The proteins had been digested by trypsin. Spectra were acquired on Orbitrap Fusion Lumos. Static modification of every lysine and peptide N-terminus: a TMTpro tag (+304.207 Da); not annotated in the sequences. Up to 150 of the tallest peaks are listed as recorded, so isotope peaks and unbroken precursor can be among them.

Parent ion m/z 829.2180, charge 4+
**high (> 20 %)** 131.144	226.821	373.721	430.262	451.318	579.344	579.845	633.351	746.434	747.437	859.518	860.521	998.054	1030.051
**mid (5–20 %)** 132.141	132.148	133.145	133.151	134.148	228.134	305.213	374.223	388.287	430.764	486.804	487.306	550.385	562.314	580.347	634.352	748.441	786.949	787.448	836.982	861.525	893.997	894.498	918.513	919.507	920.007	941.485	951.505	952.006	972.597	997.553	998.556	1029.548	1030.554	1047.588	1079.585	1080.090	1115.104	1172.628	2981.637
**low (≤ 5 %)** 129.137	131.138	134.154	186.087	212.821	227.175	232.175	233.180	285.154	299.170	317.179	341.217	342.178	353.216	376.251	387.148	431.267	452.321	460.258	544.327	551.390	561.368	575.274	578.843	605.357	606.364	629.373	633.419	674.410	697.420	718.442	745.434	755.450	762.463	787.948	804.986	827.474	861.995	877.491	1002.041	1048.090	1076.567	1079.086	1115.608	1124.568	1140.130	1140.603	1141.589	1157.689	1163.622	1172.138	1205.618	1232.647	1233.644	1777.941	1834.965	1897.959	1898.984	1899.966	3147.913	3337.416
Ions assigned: [(129.137, "reporter"), (131.138, "reporter"), (131.144, "reporter"), (132.141, "reporter"), (132.148, "reporter"), (133.145, "reporter"), (133.151, "reporter"), (134.148, "reporter"), (134.154, "reporter"), (186.087, "internal NA"), (227.175, "internal LL"), (228.134, "internal IN"), (285.154, "internal NAV"), (299.170, "internal INA"), (305.213, "whole tag"), (341.217, "internal LIN"), (342.178, "internal NAVG"), (376.251, "b1"), (387.148, "internal GVDD"), (451.318, "y1"), (452.321, "y1 isotope"), (550.385, "y2"), (551.390, "y2 isotope"), (561.368, "internal KQ"), (562.314, "b3"), (605.357, "a4"), (633.351, "b4"), (633.419, "y3-CH4SO"), (634.352, "b4 isotope"), (697.420, "y3"), (718.442, "a5"), (746.434, "b5"), (747.437, "b5 isotope"), (748.441, "b5 2nd isotope"), (762.463, "y4-CH4SO"), (786.949, "y8^2+"), (787.448, "y8^2+ isotope"), (787.948, "y8^2+ 2nd isotope"), (827.474, "y9-H2O^2+"), (859.518, "b6"), (860.521, "b6 isotope"), (861.525, "b6 2nd isotope"), (861.995, "y10-CH4SO^2+"), (877.491, "y5-CH4SO"), (893.997, "y10^2+"), (894.498, "y19^3+"), (919.507, "y11-CH4SO^2+"), (920.007, "y11-CH4SO^2+ isotope"), (941.485, "y5"), (951.505, "y11^2+"), (952.006, "y11^2+ isotope"), (972.597, "b7"), (997.553, "y13-CH4SO^2+"), (998.054, "y13-CH4SO^2+ isotope"), (998.556, "y13-CH4SO^2+ 2nd isotope"), (1029.548, "y13^2+"), (1030.051, "y13^2+ isotope"), (1030.554, "y13^2+ 2nd isotope"), (1079.086, "y14^2+"), (1079.585, "y14^2+ isotope"), (1080.090, "y14^2+ 2nd isotope"), (1157.689, "b9")]
Best hit: AEGALLINAVGVDDVKQADEM[Oxidation]VK
P(correct): 0.99
Other contenders: none found
Intensity explained: 65%
Cleavages seen: 15 of 22
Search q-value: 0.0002
Neutral mass: 3312.843 Da